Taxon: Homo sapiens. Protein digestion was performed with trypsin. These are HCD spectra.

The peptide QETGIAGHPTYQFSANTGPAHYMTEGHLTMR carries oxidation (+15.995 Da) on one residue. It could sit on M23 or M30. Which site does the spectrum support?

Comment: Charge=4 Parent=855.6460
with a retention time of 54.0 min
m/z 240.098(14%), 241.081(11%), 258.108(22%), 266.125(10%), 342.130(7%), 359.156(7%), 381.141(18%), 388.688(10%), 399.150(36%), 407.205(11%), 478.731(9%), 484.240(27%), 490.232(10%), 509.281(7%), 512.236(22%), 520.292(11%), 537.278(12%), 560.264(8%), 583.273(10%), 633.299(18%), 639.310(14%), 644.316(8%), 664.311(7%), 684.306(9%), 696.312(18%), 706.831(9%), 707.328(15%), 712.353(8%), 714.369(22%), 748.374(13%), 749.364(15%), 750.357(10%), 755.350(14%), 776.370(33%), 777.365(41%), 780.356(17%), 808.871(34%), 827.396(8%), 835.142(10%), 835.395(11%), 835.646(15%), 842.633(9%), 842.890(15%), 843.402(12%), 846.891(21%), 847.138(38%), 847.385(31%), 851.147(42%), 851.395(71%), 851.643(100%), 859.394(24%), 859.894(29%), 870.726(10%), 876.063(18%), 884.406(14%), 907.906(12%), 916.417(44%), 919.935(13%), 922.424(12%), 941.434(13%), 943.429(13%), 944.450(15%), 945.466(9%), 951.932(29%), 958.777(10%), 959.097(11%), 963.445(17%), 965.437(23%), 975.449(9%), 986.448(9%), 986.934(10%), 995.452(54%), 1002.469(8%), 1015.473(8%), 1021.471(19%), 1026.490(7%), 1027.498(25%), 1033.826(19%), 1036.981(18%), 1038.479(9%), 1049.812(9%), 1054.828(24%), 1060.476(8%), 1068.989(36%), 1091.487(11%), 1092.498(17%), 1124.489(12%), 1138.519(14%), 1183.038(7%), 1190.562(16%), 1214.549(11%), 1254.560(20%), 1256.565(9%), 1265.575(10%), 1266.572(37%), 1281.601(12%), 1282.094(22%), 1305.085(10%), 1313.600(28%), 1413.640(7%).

The location is M23: QETGIAGHPTYQFSANTGPAHYM[Oxidation]TEGHLTMR. For y6 at 714.369, y7 at 843.402 and y8 at 944.450, M23 gives a match and placement on M30 gives none.

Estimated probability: 0.99
Peak labels:
mz,ion
851.643,p-NH3++++ 13C
851.395,p-NH3++++
995.452,y18++
916.417,y16++
851.147,p-H2O++++
777.365,b8-NH3
1266.572,b12-NH3
1068.989,y19++
399.150,b4-NH3
808.871,y14++
776.370,b8-H2O
951.932,y17++
859.894,y15++ 13C
1313.600,y23++
1027.498,y9-CH4SO
1054.828,y29+++
859.394,y15++
1282.094,y23-CH4SO++ 13C
512.236,b5-NH3
714.369,y6
258.108,b2
1254.560,y10
633.299,b12-H2O++
696.312,y11++
876.063,y23+++
1036.981,y19-CH4SO++
963.445,y18-CH4SO++
780.356,y13++
1190.562,y10-CH4SO
842.890,b16-H2O++
707.328,b13-NH3++
944.450,y8
240.098,b2-H2O
1138.519,b11-NH3
639.310,b7-H2O
919.935,y17-CH4SO++
943.429,y17-NH3++
922.424,b18-NH3++
907.906,y16-NH3++
1281.601,y23-CH4SO++
843.402,y7
1124.489,y20-NH3++
1091.487,y9
1214.549,y21++
407.205,y3
241.081,b2-NH3
520.292,y4
490.232,int PTYQ
266.125,int AGH
986.934,y18-NH3++
750.357,b14-H2O++
583.273,b6-NH3
388.688,b8-H2O++
1305.085,y23-NH3++
1265.575,b12-H2O
975.449,b10-NH3
1256.565,y22-NH3++
706.831,b13-H2O++
986.448,y18-H2O++
1060.476,y19-NH3++
827.396,y15-CH4SO++
664.311,y11-CH4SO++
342.130,b3-NH3
1413.640,b13-NH3
359.156,b3